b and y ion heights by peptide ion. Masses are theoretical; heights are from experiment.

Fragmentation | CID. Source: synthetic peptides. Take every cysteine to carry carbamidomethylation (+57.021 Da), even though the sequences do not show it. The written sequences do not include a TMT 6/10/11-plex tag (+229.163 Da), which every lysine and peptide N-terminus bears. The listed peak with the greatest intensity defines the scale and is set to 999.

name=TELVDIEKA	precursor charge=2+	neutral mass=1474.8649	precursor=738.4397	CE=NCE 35
          mass/charge    Relative intensity                 label
-----------------------------------------------------------------
              331.218                   150                    b1
              345.223                    50                 y4 2+
              447.313                   470                    y2
              460.260                   480                    b2
              573.345                   420                    b3
              576.355                   250                    y3
              672.413                   360                    b4
              689.440                   999                    y4
              693.916                    60                 b8 2+
              787.440                   909                    b5
              804.466                   360                    y5
              900.524                   120                    b6
              903.535                   240                    y6
             1016.619                   150                    y7
             1029.567                   150                    b7
             1145.661                    50                    y8

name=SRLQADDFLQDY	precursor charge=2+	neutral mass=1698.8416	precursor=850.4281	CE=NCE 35
          mass/charge    Relative intensity                 label
-----------------------------------------------------------------
              425.167                    20                    y3
              450.759                   190                 b6 2+
              473.303                    40                    b2
              508.272                   420                 b7 2+
              581.806                    90                 b8 2+
              586.387                    50                    b3
              638.348                   140                 b9 2+
              685.319                    40                    y5
              702.378                   270                b10 2+
              714.446                    40                    b4
              759.891                   999                b11 2+
              785.483                    20                    b5
              800.346                    20                    y6
              900.510                   160                    b6
             1015.537                   230                    b7
             1114.469                    30                    y9
             1162.605                    80                    b8
             1227.553                    40                   y10
             1275.689                   120                    b9
             1403.748                    20                   b10

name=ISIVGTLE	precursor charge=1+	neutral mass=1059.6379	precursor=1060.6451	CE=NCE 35
          mass/charge    Relative intensity                 label
-----------------------------------------------------------------
              343.254                   260                    b1
              430.286                   559                    b2
              518.282                    20                    y5
              543.370                   979                    b3
              642.439                   999                    b4
              699.460                   450                    b5
              718.398                    40                    y7
              800.508                   659                    b6
              913.592                   310                    b7

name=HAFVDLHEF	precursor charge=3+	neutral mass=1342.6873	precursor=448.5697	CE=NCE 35
          mass/charge    Relative intensity                 label
-----------------------------------------------------------------
              166.086                    40                    y1
              184.118                    10                 b1 2+
              219.637                    90                 b2 2+
              293.171                   290                 b3 2+
              295.129                    20                    y2
              330.653                    10                 y5 2+
              342.705                   100                 b4 2+
              367.229                   200                    b1
              380.187                   100                 y6 2+
              400.219                   999                 b5 2+
              432.188                    50                    y3
              438.266                   320                    b2
              456.761                    30                 b6 2+
              489.240                    30                 y8 2+
              525.290                   250                 b7 2+
              545.272                   160                    y4
              585.335                   200                    b3
              589.811                    70                 b8 2+
              660.299                   300                    y5
              684.403                    10                    b4
              759.367                   240                    y6
              799.430                    20                    b5
              906.436                    20                    y7
              912.514                    70                    b6

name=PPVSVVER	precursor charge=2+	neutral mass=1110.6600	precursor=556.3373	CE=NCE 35
          mass/charge    Relative intensity                 label
-----------------------------------------------------------------
              175.119                   270                    y1
              251.653                    30                 y4 2+
              304.162                    30                    y2
              327.223                    20                    b1
              393.229                    20                 y7 2+
              403.230                    40                    y3
              502.298                    40                    y4
              523.344                   280                    b3
              589.330                   100                    y5
              610.376                   210                    b4
              688.399                    30                    y6
              709.445                   579                    b5
              785.452                   659                    y7
              808.513                   509                    b6
              937.556                   999                    b7

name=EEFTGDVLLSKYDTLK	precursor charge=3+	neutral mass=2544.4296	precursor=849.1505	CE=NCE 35
          mass/charge    Relative intensity                 label
-----------------------------------------------------------------
              359.213                    70                    b1
              376.276                   160                    y1
              488.255                   150                    b2
              489.360                    80                    y2
              590.407                   539                    y3
              613.381                    80                 y6 2+
              635.324                    80                    b3
              656.897                   110                 y7 2+
              705.434                   120                    y4
              713.440                    70                 y8 2+
              736.371                    50                    b4
              769.982                    40                 y9 2+
              793.393                    20                    b5
              819.516                   300                y10 2+
              839.477                    60                b11 2+
              868.498                   160                    y5
              877.029                    20                y11 2+
              905.540                   100                y12 2+
              908.420                   400                    b6
              921.008                    60                b12 2+
              956.064                   120                y13 2+
              978.522                   999                b13 2+
             1007.488                   150                    b7
             1029.046                   180                b14 2+
             1085.588                   180                b15 2+
             1094.119                   150                y15 2+
             1120.572                   100                    b8
             1225.756                    30                    y6
             1233.656                    70                    b9
             1312.788                    80                    y7
             1320.688                    30                   b10
             1425.872                    30                    y8
             1538.956                    10                    y9

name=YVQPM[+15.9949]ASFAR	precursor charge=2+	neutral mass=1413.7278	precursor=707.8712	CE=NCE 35
          mass/charge    Relative intensity                 label
-----------------------------------------------------------------
              393.234                   333                    b1
              492.302                   333                    b2
              620.361                   999                    b3
              698.329                   666                    y6
              795.382                   666                    y7
              923.440                   333                    y8
             1022.518                   666                    b7

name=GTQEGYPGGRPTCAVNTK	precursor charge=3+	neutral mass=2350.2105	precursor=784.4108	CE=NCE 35
          mass/charge    Relative intensity                 label
-----------------------------------------------------------------
              287.192                    40                    b1
              376.276                   140                    y1
              388.239                    80                    b2
              477.323                   120                    y2
              516.298                   160                    b3
              560.305                    60                 y8 2+
              591.366                   300                    y3
              616.815                   350                b10 2+
              638.356                    20                 y9 2+
              645.341                   450                    b4
              665.341                    10                b11 2+
              666.866                    40                y10 2+
              690.435                   190                    y4
              695.377                    40                y11 2+
              702.362                   320                    b5
              715.865                    30                b12 2+
              743.904                   779                y12 2+
              761.472                   170                    y5
              795.880                    50                b13 2+
              825.435                    60                y13 2+
              831.399                   110                b14 2+
              853.946                   999                y14 2+
              865.425                   729                    b6
              880.933                    70                b15 2+
              918.467                   230                y15 2+
              921.503                   100                    y6
              937.954                   200                b16 2+
              962.478                    20                    b7
              982.497                   170                y16 2+
              988.478                    40                b17 2+
             1019.500                    70                    b8
             1022.550                    30                    y7
             1033.020                   180                y17 2+
             1076.521                   180                    b9
             1119.603                   509                    y8
             1232.622                    30                   b10
             1329.675                    40                   b11
             1332.726                    40                   y10
             1486.800                    40                   y12

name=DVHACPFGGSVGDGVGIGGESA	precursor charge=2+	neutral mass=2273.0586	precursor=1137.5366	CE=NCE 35
          mass/charge    Relative intensity                 label
-----------------------------------------------------------------
              345.197                   120                    b1
              420.173                    30                    y5
              444.266                   100                    b2
              533.257                    60                    y6
              581.324                   230                    b3
              590.278                   180                    y7
              652.362                   310                    b4
              678.832                    40                b11 2+
              689.346                    50                    y8
              707.343                    50                b12 2+
              746.368                   290                    y9
              764.856                   210                b13 2+
              793.367                   230                b14 2+
              812.392                   579                    b5
              842.901                   290                b15 2+
              861.395                    30                   y10
              871.412                   739                b16 2+
              909.445                    60                    b6
              915.907                    20                y20 2+
              918.416                   220                   y11
              927.954                   310                b17 2+
              956.465                   250                b18 2+
              965.442                    40                y21 2+
              984.975                   150                b19 2+
             1017.485                    80                   y12
             1049.497                   639                b20 2+
             1056.513                   380                    b7
             1093.013                   320                b21 2+
             1104.517                   270                   y13
             1113.535                   160                    b8
             1161.538                    20                   y14
             1170.556                   140                    b9
             1218.560                    80                   y15
             1257.588                   100                   b10
             1356.657                   310                   b11
             1365.628                    20                   y16
             1413.678                   150                   b12
             1462.681                   300                   y17
             1528.705                   999                   b13
             1585.727                    70                   b14
             1622.712                    80                   y18
             1684.795                   420                   b15
             1693.749                    40                   y19
             1741.817                    50                   b16
             1830.807                    40                   y20
             1854.901                    30                   b17
             1911.922                    20                   b18
             1929.876                   100                   y21

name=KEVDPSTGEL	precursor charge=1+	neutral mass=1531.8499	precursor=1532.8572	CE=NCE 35
          mass/charge    Relative intensity                 label
-----------------------------------------------------------------
              587.428                    40                    b1
              716.471                    70                    b2
              815.539                    60                    b3
              930.566                   999                    b4
             1114.651                    10                    b6
             1215.698                    10                    b7
             1272.720                    10                    b8
             1401.763                    80                    b9

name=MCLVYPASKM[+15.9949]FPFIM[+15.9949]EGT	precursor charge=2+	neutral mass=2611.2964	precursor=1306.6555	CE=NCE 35
          mass/charge    Relative intensity                 label
-----------------------------------------------------------------
              521.241                   100                    b2
              634.325                   280                    b3
              733.394                   619                    b4
              810.370                    70                    y7
              858.931                    50                y13 2+
              896.457                   999                    b5
              940.462                    20                y14 2+
              993.510                    30                    b6
             1046.538                    10                y16 2+
             1064.547                   110                    b7
             1104.474                    50                    y9
             1151.579                    90                    b8
             1154.094                    20                b15 2+
             1218.616                    10                b16 2+
             1461.732                    40                   y10
             1548.764                    60                   y11
             1619.801                    20                   y12
             1716.854                   490                   y13
             1802.941                    80                   b11
             1879.917                   210                   y14
             1978.986                    30                   y15

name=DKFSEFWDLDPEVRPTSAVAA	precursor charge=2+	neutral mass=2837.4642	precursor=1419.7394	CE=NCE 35
          mass/charge    Relative intensity                 label
-----------------------------------------------------------------
              702.455                    20                    b2
              849.523                    20                    b3
              871.500                   160                    y9
              936.555                    10                    b4
              984.493                    10                b12 2+
             1065.598                    40                    b5
             1097.595                   999                   y11
             1112.078                    20                b14 2+
             1212.622                    60                   y12
             1247.644                   140                y20 2+
             1290.163                    10                b18 2+
             1325.706                   140                   y13
             1339.697                    20                b19 2+
             1375.215                    50                b20 2+
             1398.746                    60                    b7
             1440.733                    10                   y14
             1513.773                   200                    b8
             1626.857                    30                    b9
             1741.884                   669                   b10
             1773.881                    20                   y16

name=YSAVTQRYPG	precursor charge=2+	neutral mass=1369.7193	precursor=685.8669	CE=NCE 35
          mass/charge    Relative intensity                 label
-----------------------------------------------------------------
              336.155                    30                    y3
              393.234                   120                    b1
              480.266                   110                    b2
              492.257                    40                    y4
              518.293                   999                 b7 2+
              551.303                   180                    b3
              599.825                   390                 b8 2+
              620.315                    40                    y5
              648.351                    70                 b9 2+
              650.371                   330                    b4
              721.363                   130                    y6
              751.419                   130                    b5
              820.431                   100                    y7
              879.477                    90                    b6
              891.468                   110                    y8
              978.500                   310                    y9
             1035.578                    30                    b7
             1198.642                    30                    b8

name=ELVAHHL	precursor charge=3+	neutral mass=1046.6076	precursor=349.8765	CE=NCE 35
          mass/charge    Relative intensity                 label
-----------------------------------------------------------------
              132.102                    40                    y1
              203.614                    50                 y3 2+
              239.132                   280                 y4 2+
              269.161                   220                    y2
              288.666                   140                 y5 2+
              359.213                   180                    b1
              390.234                    30                 b5 2+
              406.220                   230                    y3
              458.764                   470                 b6 2+
              472.297                   999                    b2
              477.257                   829                    y4
              571.365                   250                    b3
              576.325                    60                    y5
              642.402                    30                    b4
              779.461                    40                    b5